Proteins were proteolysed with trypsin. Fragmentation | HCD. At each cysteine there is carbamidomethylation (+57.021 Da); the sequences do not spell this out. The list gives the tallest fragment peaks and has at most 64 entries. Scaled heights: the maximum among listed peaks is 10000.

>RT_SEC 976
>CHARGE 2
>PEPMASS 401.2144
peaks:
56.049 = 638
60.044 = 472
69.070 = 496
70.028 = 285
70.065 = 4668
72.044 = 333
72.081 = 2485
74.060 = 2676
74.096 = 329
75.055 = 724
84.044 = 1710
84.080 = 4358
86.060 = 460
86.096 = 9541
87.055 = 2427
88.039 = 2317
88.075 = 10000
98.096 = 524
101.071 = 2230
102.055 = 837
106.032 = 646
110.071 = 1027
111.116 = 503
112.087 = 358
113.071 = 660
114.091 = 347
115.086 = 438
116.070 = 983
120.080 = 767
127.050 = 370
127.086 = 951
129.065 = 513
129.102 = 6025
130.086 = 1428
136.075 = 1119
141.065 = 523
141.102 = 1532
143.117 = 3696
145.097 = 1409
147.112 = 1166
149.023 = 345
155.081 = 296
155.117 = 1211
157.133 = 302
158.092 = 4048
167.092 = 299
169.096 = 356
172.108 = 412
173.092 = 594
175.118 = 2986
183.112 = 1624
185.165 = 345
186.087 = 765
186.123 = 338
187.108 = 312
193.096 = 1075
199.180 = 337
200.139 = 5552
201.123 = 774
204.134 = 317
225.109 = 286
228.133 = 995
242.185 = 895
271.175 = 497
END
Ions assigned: -
Top hit: no reliable match
Precursor neutral mass: 800.414 Da